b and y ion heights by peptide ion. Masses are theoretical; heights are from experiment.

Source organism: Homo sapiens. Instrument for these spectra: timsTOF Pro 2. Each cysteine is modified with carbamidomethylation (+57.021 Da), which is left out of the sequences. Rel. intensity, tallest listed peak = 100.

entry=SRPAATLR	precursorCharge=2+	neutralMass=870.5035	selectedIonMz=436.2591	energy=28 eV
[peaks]
412.230 41 [b4]
460.288 67 [y4]
483.267 72 [b5]
531.325 72 [y5]
584.315 100 [b6]
628.378 63 [y6]
697.399 57 [b7]
//

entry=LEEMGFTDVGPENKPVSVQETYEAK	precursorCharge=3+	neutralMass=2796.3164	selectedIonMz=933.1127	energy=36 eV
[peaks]
218.150 66 [y2]
243.134 42 [b2]
372.177 75 [b3]
503.217 90 [b4]
611.304 41 [y5]
625.817 67 [y11++]
707.307 92 [b6]
740.346 62 [y6]
746.886 49 [y13++]
774.356 81 [b14++]
808.355 51 [b7]
859.933 28 [y15++]
868.405 83 [y7]
888.444 67 [y16++]
915.933 78 [b17++]
923.382 27 [b8]
937.978 48 [y17++]
995.492 76 [y18++]
1022.450 38 [b9]
1046.016 76 [y19++]
1054.505 11 [y9]
1079.471 51 [b10]
1094.017 49 [b20++]
1119.550 91 [y20++]
1144.541 61 [b21++]
1148.061 100 [y21++]
1153.573 12 [y10]
1176.524 62 [b11]
1213.581 28 [y22++]
1278.102 44 [y23++]
//

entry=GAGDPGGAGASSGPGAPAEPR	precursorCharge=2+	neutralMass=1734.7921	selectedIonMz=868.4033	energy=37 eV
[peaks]
272.172 35 [y2]
472.251 63 [y4]
512.210 69 [b7]
569.304 82 [y5]
583.247 42 [b8]
640.341 66 [y6]
711.306 35 [b10]
794.416 68 [y8]
798.338 100 [b11]
851.437 97 [y9]
938.469 52 [y10]
942.391 80 [b13]
1025.501 15 [y11]
1096.538 88 [y12]
1153.560 32 [y13]
1224.597 82 [y14]
//

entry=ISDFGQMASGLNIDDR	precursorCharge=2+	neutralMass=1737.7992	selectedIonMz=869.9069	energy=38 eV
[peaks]
290.146 33 [y2]
316.150 19 [b3]
405.173 27 [y3]
463.219 11 [b4]
518.257 31 [y4]
520.240 26 [b5]
632.300 60 [y5]
648.299 60 [b6]
745.384 30 [y6]
779.339 40 [b7]
802.405 65 [y7]
850.376 68 [b8]
889.437 99 [y8]
937.408 27 [b9]
960.474 100 [y9]
994.430 11 [b10]
1091.515 47 [y10]
1107.514 31 [b11]
1219.574 19 [y11]
1221.557 6 [b12]
1276.595 27 [y12]
1334.641 2 [b13]
1423.663 6 [y13]
1449.668 19 [b14]
1538.690 18 [y14]
1564.695 2 [b15]
1625.722 10 [y15]
//

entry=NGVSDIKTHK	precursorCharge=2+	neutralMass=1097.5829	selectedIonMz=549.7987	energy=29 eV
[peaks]
271.140 48 [b3]
385.219 76 [y3]
513.314 82 [y4]
586.283 82 [b6]
626.398 46 [y5]
741.425 64 [y6]
815.426 39 [b8]
828.457 100 [y7]
927.526 73 [y8]
952.485 36 [b9]
984.547 15 [y9]
//